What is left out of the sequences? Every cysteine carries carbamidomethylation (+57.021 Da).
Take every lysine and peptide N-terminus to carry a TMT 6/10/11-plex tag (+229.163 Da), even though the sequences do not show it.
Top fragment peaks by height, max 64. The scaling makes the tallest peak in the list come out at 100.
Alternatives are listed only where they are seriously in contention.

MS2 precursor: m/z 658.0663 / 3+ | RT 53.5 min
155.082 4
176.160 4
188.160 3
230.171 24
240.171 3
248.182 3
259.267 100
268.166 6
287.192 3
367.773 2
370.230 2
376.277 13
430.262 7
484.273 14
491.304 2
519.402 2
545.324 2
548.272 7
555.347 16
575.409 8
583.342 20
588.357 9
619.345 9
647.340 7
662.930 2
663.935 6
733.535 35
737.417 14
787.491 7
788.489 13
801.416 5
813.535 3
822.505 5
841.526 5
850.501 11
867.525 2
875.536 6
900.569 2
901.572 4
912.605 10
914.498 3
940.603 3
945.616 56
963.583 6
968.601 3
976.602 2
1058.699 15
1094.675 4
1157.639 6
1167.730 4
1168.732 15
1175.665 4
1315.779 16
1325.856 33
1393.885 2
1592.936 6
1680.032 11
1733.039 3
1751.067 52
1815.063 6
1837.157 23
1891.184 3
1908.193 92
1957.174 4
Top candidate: GM(+15.99)NVPGILPN(+0.98)KK
Assignment confidence: confident
Modified residues: oxidation on M2 and deamidation on N10
Elemental formula: C80[13C]12H157N18[15N]3O23S
Calculated monoisotopic mass: 1971.1796 Da
Bond coverage: 8 of 11
Organism: Bacillus subtilis
Neutral mass: 1971.177 Da
Stretches of unproven order: M2-N3, P5-G6, P9-N10
Interpreted peaks: 376.28 y1, 733.54 y2, 945.62 y4, 1058.70 y5, 1325.86 y8, 287.19 b1, 548.27 b3, 647.34 b4, 801.42 b6, 914.50 b7, 370.23 b2-64, 484.27 b3-64, 583.34 b4-64, 737.42 b6-64, 850.50 b7-64, 963.58 b8-64, 1175.67 b10-64, 619.35 a4, 268.17 internal PGI, 230.17 tag ion

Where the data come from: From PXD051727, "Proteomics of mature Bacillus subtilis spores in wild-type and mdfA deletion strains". The specimen is from Bacillus subtilis PY79. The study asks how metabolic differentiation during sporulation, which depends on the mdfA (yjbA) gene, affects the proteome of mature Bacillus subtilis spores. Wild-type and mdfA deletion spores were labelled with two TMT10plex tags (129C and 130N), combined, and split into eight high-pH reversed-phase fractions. Sample details: strain: PY79; material: mature spores; extract: high pH reversed-phase peptide fraction; fraction: 6. Protease for the digest: trypsin. Mass spectrometer used: Orbitrap Fusion.